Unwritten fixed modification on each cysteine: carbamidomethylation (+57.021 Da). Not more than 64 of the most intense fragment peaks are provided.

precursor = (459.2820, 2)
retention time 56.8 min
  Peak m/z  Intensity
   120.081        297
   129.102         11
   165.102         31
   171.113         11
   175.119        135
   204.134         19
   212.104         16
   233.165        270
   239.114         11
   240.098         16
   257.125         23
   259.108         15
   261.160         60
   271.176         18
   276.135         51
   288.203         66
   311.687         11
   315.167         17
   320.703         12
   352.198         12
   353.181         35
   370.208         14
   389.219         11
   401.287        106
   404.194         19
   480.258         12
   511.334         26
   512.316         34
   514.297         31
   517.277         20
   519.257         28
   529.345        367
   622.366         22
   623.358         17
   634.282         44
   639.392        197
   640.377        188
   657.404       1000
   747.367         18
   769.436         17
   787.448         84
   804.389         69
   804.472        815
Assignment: IFQQLIR
Confidence: 99%
Mods: none
Monoisotopic mass: 916.5494 Da
Error: +0.0 ppm
Share of listed intensity explained: 84%
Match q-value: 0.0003
Observed mass: 916.549 Da
Order not shown by the fragments: none
What each peak is: immonium F 120.081, y1+ 175.119, a2+ 233.165, int(QQ) 257.125, b2+ 261.160, y2-NH3+ 271.176, int(FQ) 276.135, y2+ 288.203, int(QQL) 370.208, b3+ 389.219, y3+ 401.287, int(FQQ) 404.194, y4-H2O+ 511.334, y4-NH3+ 512.316, b4+ 517.277, y4+ 529.345, y5-NH3+ 640.377, y5+ 657.404, y6-NH3+ 787.448, y6+ 804.472
Likely co-fragmented peptide: LGIDWEGK/2 at m/z 459.24, with b2+ 171.113, y2+ 204.134, y4+ 519.257, y5+ 634.282, y6+ 747.367, y7+ 804.389

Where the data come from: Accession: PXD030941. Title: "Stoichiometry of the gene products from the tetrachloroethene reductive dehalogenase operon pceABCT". Proteolytic enzyme: trypsin. Acquisition instrument: Orbitrap Exploris 480.